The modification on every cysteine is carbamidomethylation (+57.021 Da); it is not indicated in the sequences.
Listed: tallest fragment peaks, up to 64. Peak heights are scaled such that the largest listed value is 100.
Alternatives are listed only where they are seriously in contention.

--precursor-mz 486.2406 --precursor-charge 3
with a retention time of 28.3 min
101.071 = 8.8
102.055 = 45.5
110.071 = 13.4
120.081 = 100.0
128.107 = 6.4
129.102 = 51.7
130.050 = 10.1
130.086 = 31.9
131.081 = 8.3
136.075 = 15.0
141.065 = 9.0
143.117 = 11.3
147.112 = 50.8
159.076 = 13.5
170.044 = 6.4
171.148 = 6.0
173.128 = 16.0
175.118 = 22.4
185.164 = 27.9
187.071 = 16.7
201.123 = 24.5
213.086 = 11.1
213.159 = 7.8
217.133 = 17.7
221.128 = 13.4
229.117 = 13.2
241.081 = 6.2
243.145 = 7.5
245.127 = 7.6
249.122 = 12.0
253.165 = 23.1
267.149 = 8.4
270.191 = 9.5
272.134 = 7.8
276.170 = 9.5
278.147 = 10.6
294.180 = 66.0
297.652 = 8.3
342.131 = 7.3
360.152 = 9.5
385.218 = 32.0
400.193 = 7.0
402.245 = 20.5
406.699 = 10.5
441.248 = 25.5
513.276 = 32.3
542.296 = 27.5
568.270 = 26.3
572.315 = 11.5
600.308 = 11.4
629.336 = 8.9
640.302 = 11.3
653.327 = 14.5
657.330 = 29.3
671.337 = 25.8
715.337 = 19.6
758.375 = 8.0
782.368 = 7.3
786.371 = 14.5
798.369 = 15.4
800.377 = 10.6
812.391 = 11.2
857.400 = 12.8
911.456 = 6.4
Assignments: imm. Q at 101.071 | imm. E at 102.055 | b2-NH3²⁺ at 120.081 | y1-H2O at 129.102 | y1-NH3 at 130.086 | y1 at 147.112 | y3²⁺ at 221.128 | y2-H2O at 276.170 | y2 at 294.180 | internal RDQ at 400.193 | y3 at 441.248 | y4 at 542.296 | a5 at 572.315 | b5 at 600.308 | a6 at 629.336 | b6-NH3 at 640.302 | y5-H2O at 653.327 | b6 at 657.330 | y5 at 671.337 | a7 at 758.375 | y6-H2O at 782.368 | b7 at 786.371 | y6 at 800.377 | y7 at 857.400
Best hit: VRDQTGEETFFK 0.99
Modified residues: none
Monoisotopic mass: 1455.6994 Da
Precursor mass error: +0.4 ppm
Explained intensity: 52%
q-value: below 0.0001
Protein: Small ubiquitin-like modifier (SUMO, B7G0R2)
Protein's organism: Phaeodactylum tricornutum
Observed mass: 1455.700 Da
Order taken from the database: V1-T5

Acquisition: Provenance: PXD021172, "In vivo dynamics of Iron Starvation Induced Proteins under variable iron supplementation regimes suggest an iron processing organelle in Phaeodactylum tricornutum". The specimen is from Phaeodactylum tricornutum. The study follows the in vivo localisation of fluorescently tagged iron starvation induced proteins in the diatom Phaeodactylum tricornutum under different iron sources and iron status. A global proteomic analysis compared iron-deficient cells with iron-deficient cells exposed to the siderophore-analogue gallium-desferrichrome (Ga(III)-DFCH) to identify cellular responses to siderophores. Sample conditions: material: cells. Proteolytic enzyme: trypsin. The mass spectrometer used for acquisition was Q Exactive Plus.